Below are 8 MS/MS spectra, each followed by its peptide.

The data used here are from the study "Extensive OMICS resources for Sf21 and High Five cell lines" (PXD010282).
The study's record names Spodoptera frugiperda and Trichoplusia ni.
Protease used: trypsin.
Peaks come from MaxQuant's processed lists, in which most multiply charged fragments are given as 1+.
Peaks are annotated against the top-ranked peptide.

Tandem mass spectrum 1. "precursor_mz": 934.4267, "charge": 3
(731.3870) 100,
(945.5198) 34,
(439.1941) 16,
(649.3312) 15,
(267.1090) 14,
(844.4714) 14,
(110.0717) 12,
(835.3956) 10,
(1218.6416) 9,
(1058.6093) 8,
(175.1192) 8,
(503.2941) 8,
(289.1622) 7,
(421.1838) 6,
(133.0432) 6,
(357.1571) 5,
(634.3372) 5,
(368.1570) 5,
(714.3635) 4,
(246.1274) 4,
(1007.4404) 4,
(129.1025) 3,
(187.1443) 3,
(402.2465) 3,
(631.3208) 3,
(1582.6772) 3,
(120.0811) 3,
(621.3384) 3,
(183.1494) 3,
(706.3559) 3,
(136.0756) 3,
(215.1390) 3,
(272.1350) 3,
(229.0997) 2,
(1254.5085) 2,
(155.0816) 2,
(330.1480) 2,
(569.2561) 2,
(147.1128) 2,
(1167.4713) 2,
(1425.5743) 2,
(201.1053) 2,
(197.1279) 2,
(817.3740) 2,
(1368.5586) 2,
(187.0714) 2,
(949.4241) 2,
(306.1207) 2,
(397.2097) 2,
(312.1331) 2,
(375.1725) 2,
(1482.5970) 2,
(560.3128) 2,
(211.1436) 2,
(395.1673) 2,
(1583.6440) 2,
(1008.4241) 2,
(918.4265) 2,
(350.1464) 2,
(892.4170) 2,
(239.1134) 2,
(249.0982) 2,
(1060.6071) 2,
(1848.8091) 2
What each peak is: imm. H (110.07), imm. C(cam) (133.04), y1 (175.12), int PI-CO (183.15), int GE (187.07), int IT-CO (187.14), int IT-H2O (197.13), int PM-CO (201.11), int PI (211.14), int IT (215.14), int PM (229.10), a2 (239.11), b2-H2O (249.10), b2 (267.11), y2-NH3 (272.14), y2 (289.16), int PMT (330.15), b3-H2O (350.15), int TC(+57.02)I-H2O (357.16), b3 (368.16), int TC(+57.02)I (375.17), int PIGE (397.21), y3 (402.25), b4-H2O (421.18), b4 (439.19), y4 (503.29), int PIGEGD (569.26), a6 (621.34), b6-H2O (631.32), y5 (634.34), b6 (649.33), b7 (706.36), y6-NH3 (714.36), y6 (731.39), b8 (835.40), y7 (844.47), b9 (892.42), y8 (945.52), b10 (1007.44), y9 (1058.61), b11 (1167.47), y10 (1218.64), b12 (1254.51), b14 (1368.56), b15 (1425.57), b16 (1482.60), b17 (1583.64)
Candidate: HETAPIGEGDC(+57.02)SGGGGTC(+57.02)ITLPMTINR (0.99)
Calculated mass: 2800.2578 Da

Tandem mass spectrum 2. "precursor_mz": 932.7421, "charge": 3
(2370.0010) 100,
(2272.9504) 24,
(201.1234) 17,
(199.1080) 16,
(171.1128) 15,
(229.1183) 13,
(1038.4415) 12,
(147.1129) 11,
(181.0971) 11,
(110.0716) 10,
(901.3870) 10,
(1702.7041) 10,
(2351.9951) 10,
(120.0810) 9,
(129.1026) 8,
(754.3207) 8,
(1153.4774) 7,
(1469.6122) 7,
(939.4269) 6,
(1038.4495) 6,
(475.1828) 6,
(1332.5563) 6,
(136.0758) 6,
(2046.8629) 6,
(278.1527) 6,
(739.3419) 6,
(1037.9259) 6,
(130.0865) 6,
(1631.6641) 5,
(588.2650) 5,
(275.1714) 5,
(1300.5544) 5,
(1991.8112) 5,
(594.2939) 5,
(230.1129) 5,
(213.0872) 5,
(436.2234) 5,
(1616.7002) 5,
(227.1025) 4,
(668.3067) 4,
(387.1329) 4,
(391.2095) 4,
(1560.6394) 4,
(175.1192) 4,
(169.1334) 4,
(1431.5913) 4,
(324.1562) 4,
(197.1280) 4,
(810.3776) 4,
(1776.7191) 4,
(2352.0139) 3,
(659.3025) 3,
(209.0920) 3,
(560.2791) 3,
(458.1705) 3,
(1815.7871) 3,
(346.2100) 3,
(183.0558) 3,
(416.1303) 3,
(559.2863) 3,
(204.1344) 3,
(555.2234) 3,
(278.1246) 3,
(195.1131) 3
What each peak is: imm. H (110.07), imm. F (120.08), y1-H2O (129.10), y1-NH3 (130.09), y1 (147.11), int PT-CO (171.11), y3-H2O++ (181.10), int PP (195.11), int PT (199.11), a2 (201.12), int EP-H2O (209.09), int EP (227.10), b2 (229.12), int AGT (230.11), y2 (278.15), int PPE (324.16), int PEC(+57.02) (387.13), y4 (436.22), int PEC(+57.02)A (458.17), int PPEC(+57.02)A (555.22), y6 (594.29), int PPEC(+57.02)AL (668.31), y7 (754.32), y8 (901.39), y9 (1038.45), y10 (1153.48), y11 (1300.55), y12 (1431.59), y13 (1560.64), y14 (1631.66), y15 (1702.70), y16 (1815.79), y18 (2046.86), y20 (2272.95), y21-H2O (2352.00), y21 (2370.00)
Candidate: VEPTPPEC(+57.02)ALAAEMFDHFC(+57.02)SAGTMK (0.99)
Calculated mass: 2795.2063 Da

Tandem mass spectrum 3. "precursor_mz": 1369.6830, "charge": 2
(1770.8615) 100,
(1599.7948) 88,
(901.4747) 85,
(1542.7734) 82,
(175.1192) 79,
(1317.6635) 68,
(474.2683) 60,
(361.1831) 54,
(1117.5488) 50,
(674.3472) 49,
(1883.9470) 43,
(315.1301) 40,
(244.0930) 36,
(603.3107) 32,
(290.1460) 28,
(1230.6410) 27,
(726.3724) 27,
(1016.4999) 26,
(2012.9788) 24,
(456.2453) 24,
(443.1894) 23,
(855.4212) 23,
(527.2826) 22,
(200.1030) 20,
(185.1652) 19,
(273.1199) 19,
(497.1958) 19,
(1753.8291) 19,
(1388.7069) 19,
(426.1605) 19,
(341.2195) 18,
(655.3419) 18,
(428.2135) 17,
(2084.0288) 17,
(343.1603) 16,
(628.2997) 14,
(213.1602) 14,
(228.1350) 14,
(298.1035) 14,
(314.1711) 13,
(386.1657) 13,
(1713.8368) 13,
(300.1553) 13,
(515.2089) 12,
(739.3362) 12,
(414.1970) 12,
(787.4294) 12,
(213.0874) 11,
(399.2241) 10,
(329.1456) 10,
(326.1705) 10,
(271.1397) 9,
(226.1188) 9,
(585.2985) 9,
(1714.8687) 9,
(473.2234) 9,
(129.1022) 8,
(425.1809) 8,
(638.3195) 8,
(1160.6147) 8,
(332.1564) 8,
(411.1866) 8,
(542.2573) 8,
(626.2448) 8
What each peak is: y1 (175.12), a2 (185.17), int AQ (200.10), b2 (213.16), int PGA (226.12), int VQ (228.14), int QD (244.09), int AQA (271.14), y2-NH3 (273.12), y2 (290.15), int ELG (300.16), int AEL (314.17), int QDA (315.13), int QAE (329.15), b3 (341.22), int VQD (343.16), y3 (361.18), int DAQA (386.17), int VQDA (414.20), int NLAE (428.21), int QDAQ (443.19), b4 (456.25), y4 (474.27), b5 (527.28), y5-H2O (585.30), y5 (603.31), b6-NH3 (638.32), b6 (655.34), y6 (674.35), b7 (726.37), y7 (787.43), b8 (855.42), y8 (901.47), y9 (1016.50), y10 (1117.55), y11 (1230.64), y12 (1317.66), y13 (1388.71), y15 (1542.77), y16 (1599.79), y17 (1713.84), y18-NH3 (1753.83), y18 (1770.86), y19 (1883.95), y20 (2012.98), y21 (2084.03)
Candidate: LVQDAQAELGNGPGASLTDNLAELADR (0.99)
Calculated mass: 2737.3519 Da | Source protein: Laminin subunit gamma-1 (LOC118261874, A0A9R0CTG2)

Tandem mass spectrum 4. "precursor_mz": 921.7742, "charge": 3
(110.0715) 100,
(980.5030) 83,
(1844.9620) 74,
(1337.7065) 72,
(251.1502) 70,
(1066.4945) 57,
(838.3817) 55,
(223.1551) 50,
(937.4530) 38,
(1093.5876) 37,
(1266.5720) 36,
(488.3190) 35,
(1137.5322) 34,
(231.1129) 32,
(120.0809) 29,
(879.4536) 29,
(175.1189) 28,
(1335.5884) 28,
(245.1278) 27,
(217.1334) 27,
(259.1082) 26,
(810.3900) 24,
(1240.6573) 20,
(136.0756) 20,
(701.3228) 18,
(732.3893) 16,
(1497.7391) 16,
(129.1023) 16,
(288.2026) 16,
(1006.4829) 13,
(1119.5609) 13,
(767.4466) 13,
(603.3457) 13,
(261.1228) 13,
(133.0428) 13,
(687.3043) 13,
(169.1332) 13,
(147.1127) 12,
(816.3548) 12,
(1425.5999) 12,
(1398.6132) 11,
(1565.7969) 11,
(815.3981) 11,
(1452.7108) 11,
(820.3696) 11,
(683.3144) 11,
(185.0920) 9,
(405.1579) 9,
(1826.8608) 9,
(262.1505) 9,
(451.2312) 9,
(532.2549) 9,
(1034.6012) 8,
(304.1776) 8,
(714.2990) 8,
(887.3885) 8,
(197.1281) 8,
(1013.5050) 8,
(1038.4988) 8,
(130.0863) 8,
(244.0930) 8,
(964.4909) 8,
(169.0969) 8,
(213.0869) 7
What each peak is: imm. H (110.07), imm. F (120.08), imm. C(cam) (133.04), imm. Y (136.08), y1 (175.12), int PF-CO (217.13), a2 (223.16), int PF (245.13), b2 (251.15), y2 (262.15), b3-H2O (304.18), int C(+57.02)PF (405.16), b4 (451.23), y4 (488.32), y5 (603.35), b6-H2O (683.31), b6 (701.32), y6 (732.39), a7 (810.39), b7-H2O (820.37), b7 (838.38), y7 (879.45), b8 (937.45), y8 (980.50), a9 (1038.50), b9 (1066.49), y9 (1093.59), b10 (1137.53), y10 (1240.66), b11 (1266.57), y11 (1337.71), y12 (1497.74), y15 (1826.86)
Candidate: HLAEYSHVEAEC(+57.02)PFITFEDLLSR (0.99)
Calculated mass: 2762.3010 Da | Source protein: Asparagine--tRNA ligase, cytoplasmic (LOC118274672, A0A2H1VNU9)

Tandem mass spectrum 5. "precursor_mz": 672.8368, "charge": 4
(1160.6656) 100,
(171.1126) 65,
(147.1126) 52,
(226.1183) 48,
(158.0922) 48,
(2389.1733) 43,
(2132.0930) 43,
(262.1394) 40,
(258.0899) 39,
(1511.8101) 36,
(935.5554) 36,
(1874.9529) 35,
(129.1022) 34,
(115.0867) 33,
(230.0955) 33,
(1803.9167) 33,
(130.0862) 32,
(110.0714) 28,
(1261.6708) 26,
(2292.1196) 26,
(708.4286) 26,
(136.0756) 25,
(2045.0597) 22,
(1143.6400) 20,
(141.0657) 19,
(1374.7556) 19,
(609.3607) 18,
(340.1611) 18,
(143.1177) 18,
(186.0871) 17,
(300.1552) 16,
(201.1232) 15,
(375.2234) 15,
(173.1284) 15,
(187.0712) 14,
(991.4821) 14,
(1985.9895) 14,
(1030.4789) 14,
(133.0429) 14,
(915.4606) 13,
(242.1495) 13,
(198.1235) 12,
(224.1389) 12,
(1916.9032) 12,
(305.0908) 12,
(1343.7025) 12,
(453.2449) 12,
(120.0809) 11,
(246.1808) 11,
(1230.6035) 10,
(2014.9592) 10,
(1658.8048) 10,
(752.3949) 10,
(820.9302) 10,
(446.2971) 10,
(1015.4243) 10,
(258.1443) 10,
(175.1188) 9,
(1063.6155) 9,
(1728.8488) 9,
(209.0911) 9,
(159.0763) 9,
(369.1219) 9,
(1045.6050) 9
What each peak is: imm. H (110.07), imm. F (120.08), y1-H2O (129.10), y1-NH3 (130.09), imm. C(cam) (133.04), imm. Y (136.08), a2 (143.12), y1 (147.11), int GE-CO (159.08), b2 (171.11), int GE (187.07), int PC(+57.02)-CO (230.10), int GLA (242.15), int PC(+57.02) (258.09), int SGL (258.14), y2 (262.14), b3 (300.16), int C(+57.02)SG (305.09), y3 (375.22), y14++ (820.93), y11 (1261.67), y12 (1374.76), y13 (1511.81), y15 (1803.92), y16 (1874.95), y18 (2045.06), y19 (2132.09), y20 (2292.12), y21 (2389.17)
Candidate: IGEPC(+57.02)SGLAYEHIC(+57.02)GRPLGFVIDK (0.99)
Calculated mass: 2687.3200 Da

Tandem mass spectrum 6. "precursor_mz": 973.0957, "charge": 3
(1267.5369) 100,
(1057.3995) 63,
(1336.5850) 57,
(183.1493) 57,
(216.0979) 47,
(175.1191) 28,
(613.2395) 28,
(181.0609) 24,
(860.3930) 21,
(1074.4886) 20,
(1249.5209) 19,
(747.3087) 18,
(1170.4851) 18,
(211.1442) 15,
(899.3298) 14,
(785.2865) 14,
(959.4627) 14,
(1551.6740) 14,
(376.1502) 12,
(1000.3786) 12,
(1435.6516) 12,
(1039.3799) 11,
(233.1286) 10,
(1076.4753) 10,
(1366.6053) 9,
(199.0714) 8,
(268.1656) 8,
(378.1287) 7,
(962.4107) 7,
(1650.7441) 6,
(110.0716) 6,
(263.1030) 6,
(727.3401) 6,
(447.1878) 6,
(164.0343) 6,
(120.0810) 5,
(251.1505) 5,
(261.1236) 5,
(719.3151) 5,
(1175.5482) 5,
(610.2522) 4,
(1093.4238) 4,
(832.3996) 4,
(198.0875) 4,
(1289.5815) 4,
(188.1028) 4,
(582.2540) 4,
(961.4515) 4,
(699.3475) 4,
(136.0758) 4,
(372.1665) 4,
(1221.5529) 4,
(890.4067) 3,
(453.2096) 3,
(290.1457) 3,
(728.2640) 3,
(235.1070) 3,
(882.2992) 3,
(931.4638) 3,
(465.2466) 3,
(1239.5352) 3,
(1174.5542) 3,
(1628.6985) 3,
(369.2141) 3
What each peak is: imm. H (110.07), imm. F (120.08), imm. Y (136.08), y1 (175.12), int PI-CO (183.15), a2 (188.10), b2-H2O (198.09), b2-NH3 (199.07), int PI (211.14), b2 (216.10), int PY-CO (233.13), int AY (235.11), int HL (251.15), int PY (261.12), int DF (263.10), int PIG (268.17), y2 (290.15), int PIGT (369.21), int AYH (372.17), int PYD (376.15), int DFD (378.13), int PYDA (447.19), y3 (453.21), int HLVD (465.25), int PYDAY (610.25), y4 (613.24), y5 (728.26), int PYDAYH (747.31), y6 (785.29), y7-NH3 (882.30), y7 (899.33), b17++ (959.46), y8 (1000.38), y9-H2O (1039.38), y9 (1057.40), y10 (1170.49), b10 (1174.55), y11-H2O (1249.52), y11 (1267.54), b11 (1289.58), y12 (1366.61), b13 (1551.67), y14 (1628.70), b14 (1650.74)
Candidate: SQPYDAYHLVDFDVPIGTNGDC(+57.02)YDR (0.99)
Calculated mass: 2916.2661 Da

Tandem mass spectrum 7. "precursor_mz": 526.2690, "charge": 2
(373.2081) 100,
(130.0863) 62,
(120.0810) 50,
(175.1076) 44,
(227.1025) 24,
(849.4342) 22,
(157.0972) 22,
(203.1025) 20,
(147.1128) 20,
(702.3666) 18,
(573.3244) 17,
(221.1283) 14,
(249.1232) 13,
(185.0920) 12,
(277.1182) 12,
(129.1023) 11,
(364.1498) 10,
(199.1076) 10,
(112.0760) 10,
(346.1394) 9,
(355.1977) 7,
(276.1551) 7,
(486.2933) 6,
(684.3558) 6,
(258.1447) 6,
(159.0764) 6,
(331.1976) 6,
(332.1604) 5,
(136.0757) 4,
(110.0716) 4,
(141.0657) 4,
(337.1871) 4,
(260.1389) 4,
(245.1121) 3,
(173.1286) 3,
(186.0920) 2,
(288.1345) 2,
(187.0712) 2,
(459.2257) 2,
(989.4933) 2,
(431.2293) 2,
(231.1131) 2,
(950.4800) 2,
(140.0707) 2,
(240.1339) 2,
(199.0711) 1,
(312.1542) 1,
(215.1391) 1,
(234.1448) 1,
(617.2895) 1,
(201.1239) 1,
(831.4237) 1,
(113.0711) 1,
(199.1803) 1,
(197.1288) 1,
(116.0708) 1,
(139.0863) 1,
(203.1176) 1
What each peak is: imm. F (120.08), y1-H2O (129.10), y1-NH3 (130.09), y1 (147.11), int SL-CO (173.13), a2 (175.11), b2-H2O (185.09), int PE-CO (199.11), int SL (201.12), b2 (203.10), int TF-CO (221.13), int PE (227.10), int TF-H2O (231.11), int TF (249.12), y2-H2O (258.14), y2 (276.16), int FE (277.12), b3-H2O (332.16), int FES-H2O (346.14), y3-H2O (355.20), int FES (364.15), y3 (373.21), y4 (486.29), y5 (573.32), y6-H2O (684.36), y6 (702.37), y7-H2O (831.42), y7 (849.43), y8 (950.48)
Candidate: TTFESLPEK (0.99)
Calculated mass: 1050.5233 Da

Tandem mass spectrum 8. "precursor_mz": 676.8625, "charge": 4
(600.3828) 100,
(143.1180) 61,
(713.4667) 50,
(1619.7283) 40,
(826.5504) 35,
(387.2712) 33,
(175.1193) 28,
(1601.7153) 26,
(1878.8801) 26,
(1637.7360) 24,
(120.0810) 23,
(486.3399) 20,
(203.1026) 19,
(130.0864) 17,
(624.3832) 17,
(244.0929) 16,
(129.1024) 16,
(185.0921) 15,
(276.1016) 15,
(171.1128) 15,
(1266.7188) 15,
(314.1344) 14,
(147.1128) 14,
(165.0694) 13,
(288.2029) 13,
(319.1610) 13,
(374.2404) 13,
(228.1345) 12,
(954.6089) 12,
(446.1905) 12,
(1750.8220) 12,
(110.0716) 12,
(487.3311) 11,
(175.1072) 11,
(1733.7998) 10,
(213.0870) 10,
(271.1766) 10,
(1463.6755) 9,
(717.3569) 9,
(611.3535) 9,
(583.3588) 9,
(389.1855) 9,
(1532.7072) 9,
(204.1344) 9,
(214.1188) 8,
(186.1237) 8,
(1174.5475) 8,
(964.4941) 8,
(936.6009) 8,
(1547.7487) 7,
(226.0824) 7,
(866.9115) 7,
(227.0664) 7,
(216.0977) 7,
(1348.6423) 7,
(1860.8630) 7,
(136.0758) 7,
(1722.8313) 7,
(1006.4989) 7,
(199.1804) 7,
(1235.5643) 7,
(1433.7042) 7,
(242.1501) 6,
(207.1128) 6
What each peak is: imm. H (110.07), a2 (175.11), y1 (175.12), b2-H2O (185.09), int NV-CO (186.12), b2 (203.10), int PD (213.09), int NV (214.12), int EN-CO (216.10), int EN-H2O (226.08), int LN (228.13), int IQ (242.15), int EN (244.09), y2-NH3 (271.18), y2 (288.20), b3-H2O (314.13), y3 (387.27), b4 (446.19), y4 (486.34), y5-NH3 (583.36), y5 (600.38), y16+++ (611.35), y6 (713.47), y7 (826.55), b16-H2O++ (866.91), y8 (954.61), b11 (1235.56), b12 (1348.64), b13 (1463.68), b14-H2O (1532.71), b15-H2O (1619.73), b15 (1637.74), a16 (1722.83), b16-NH3 (1733.80), b16 (1750.82), b17-H2O (1860.86), b17 (1878.88)
Candidate: TTENPDSKPQHIDSSIQLLNVVLR (0.99)
Calculated mass: 2703.4192 Da